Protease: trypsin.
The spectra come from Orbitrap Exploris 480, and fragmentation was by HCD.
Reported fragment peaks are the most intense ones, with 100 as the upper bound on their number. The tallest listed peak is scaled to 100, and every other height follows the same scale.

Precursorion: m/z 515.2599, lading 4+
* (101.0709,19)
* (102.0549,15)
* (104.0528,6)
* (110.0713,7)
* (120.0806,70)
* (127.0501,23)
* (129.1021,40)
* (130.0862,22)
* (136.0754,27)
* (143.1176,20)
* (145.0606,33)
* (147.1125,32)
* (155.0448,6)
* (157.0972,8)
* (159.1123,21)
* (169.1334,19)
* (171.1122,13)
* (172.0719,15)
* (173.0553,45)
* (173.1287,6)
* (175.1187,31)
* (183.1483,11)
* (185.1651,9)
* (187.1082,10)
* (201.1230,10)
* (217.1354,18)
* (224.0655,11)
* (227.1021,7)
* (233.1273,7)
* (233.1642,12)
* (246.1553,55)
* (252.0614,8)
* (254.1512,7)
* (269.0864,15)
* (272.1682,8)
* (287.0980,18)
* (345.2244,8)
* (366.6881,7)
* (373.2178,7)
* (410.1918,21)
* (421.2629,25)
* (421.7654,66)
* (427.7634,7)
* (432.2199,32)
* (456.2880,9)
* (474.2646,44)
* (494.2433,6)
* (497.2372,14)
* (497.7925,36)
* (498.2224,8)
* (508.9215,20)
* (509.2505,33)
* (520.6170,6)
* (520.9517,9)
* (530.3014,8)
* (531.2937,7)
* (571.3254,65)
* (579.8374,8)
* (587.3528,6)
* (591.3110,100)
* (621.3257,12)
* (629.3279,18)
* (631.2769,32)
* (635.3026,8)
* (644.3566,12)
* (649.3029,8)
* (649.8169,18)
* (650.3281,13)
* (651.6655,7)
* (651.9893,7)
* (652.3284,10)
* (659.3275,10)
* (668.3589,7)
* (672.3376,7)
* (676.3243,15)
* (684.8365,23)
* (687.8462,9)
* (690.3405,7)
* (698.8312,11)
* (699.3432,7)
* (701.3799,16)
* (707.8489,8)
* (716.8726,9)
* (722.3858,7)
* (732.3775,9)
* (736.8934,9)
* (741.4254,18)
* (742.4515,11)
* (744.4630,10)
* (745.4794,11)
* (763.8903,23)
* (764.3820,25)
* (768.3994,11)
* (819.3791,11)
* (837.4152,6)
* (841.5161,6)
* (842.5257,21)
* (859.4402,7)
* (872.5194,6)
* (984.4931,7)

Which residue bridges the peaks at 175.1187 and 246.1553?
Subtraction gives 71.0366, which matches the residue mass of alanine (A) (71.0371).

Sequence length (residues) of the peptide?
18 residues long.

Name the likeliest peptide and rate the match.
DGNPDRFDFPRPLVGEAR
P(correct): 99%

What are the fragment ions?
102.05  immonium E
120.08  immonium F
145.06  a2
155.04  b2-H2O
173.06  b2
175.12  y1
246.16  y2
269.09  b3-H2O
287.10  b3
432.22  y4
497.79  y9(2+)
520.62  y13(3+)
520.95  y13(3+) 13C
531.29  y5
571.33  y10(2+)
591.31  y15(3+)
629.33  y16(3+)
741.43  y7

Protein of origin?
tRNA N6-adenosine threonylcarbamoyltransferase (tsaD, Q1MAQ8, Rhizobium johnstonii), residues 196 to 213 (other genes whose proteins hold it: 1).

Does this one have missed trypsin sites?
Missed cleavage count: 1; located after R6.

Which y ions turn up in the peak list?
y1, y2, y4, y5, y7, y9, y10, y13, y15 and y16.